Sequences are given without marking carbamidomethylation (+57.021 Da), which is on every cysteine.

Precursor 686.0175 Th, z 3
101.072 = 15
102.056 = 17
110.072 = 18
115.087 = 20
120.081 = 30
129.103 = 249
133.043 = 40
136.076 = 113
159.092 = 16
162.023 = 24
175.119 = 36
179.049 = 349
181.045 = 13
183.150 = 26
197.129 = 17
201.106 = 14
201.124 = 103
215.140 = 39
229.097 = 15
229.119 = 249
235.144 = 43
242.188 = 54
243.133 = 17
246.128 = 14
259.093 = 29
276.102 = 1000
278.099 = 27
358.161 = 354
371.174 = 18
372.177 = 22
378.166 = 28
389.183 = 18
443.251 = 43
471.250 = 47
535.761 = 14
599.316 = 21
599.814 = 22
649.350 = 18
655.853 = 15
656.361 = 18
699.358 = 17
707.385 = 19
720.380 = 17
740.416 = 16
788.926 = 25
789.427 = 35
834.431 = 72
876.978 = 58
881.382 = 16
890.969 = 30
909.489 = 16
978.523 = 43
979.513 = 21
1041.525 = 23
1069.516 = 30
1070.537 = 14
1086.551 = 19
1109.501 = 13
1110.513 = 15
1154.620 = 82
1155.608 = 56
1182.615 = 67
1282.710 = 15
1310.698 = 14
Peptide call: VEEIKPSWTARPICLPC (confidence 0.99)
Modified residues: only the fixed ones | Chemical formula: C91H146N24O26S2 | Matched intensity: 66% | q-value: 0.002 | Measured neutral mass: 2055.031 Da | Termini: one end was not made by the enzyme | Order taken from the database: V1-E2, K5-R11, P12-C14
Interpreted peaks:
179.049: y1
276.102: y2
389.183: y3
229.119: b2
358.161: b3
471.250: b4
649.350: b11(2+)
834.431: b14(2+)
890.969: b15(2+)
371.174: y3-H2O
1069.516: y9-H2O
535.761: y9-NH3(2+)
201.124: a2
443.251: a4
215.140: int(EI-CO)
242.188: int(IK)
243.133: int(EI)
259.093: int(EE)
372.177: int(EEI)
699.358: int(PSWTAR)
102.056: immonium E
133.043: immonium C(cam)
159.092: immonium W

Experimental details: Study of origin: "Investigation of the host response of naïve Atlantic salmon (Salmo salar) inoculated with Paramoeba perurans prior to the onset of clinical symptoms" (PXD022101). The sample was obtained from Salmo salar. The sample: material: blood serum. The proteins were cleaved with trypsin. The instrument was Q Exactive, and the fragmentation method was HCD.